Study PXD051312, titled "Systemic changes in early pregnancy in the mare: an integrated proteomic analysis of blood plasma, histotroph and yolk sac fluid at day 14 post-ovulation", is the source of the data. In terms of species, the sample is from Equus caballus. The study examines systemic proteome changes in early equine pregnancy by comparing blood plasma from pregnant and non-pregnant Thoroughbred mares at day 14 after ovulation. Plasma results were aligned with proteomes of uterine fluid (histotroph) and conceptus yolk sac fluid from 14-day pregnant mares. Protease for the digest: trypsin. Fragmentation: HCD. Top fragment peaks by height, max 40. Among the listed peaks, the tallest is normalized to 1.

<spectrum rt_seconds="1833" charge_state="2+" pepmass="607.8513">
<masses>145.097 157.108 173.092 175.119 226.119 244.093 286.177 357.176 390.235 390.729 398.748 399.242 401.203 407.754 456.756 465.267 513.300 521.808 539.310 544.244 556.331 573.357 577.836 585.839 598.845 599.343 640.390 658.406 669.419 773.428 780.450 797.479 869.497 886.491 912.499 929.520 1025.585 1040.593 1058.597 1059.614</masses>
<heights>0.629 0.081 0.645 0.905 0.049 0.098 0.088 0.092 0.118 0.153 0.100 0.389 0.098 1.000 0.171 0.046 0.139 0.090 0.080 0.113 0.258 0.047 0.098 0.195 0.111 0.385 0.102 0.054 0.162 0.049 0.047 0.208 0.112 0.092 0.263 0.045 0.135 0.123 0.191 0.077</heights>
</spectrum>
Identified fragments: a2 (145.097) | y1-H2O (157.108) | b2 (173.092) | y1 (175.119) | int. DQ (244.093) | b3 (286.177) | int. LDQ (357.176) | y6-NH3++ (399.242) | b4 (401.203) | y6++ (407.754) | y7-NH3++ (456.756) | y7++ (465.267) | y8-NH3++ (513.300) | y8++ (521.808) | y4-NH3 (556.331) | y4 (573.357) | parent-H2O++ (598.845) | parent-NH3++ (599.343) | y5-NH3 (669.419) | y6-NH3 (797.479) | y7-NH3 (912.499) | y7 (929.520) | y8-NH3 (1025.585) | b9 (1040.593)
Best match: TALDQINKRR
Estimated probability: 99%
Modifications: none | Theoretical neutral mass: 1213.6891 Da | Explained intensity: 79% | Bond coverage: 5 of 9 | Taxon: Equus caballus